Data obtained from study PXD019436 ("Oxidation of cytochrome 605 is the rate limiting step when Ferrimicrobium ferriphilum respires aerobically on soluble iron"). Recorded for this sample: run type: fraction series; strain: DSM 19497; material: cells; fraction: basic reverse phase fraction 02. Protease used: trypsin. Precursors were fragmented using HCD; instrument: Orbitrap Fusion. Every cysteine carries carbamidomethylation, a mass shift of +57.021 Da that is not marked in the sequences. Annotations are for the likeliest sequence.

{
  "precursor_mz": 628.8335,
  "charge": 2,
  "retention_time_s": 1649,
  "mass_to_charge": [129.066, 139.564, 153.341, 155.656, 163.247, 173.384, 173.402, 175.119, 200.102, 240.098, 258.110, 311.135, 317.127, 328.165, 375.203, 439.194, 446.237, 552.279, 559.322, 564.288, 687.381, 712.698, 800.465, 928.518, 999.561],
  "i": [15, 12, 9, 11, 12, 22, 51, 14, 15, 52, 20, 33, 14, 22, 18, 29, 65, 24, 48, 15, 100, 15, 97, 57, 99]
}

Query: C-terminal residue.
Residue: arginine (R).

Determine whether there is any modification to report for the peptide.
No modifications to list.

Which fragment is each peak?
175.119 is y1 | 375.203 is y3 | 446.237 is y4 | 559.322 is y5 | 687.381 is y6 | 800.465 is y7 | 928.518 is y8 | 999.561 is y9 | 258.110 is b2 | 240.098 is b2-H2O | 311.135 is b3-H2O | 439.194 is b4-H2O | 552.279 is b5-H2O | 200.102 is int QA | 328.165 is int QAQ

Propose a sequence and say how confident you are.
EQAQLQIAAER
Confidence: secure, 99%
Lower-ranked matches: none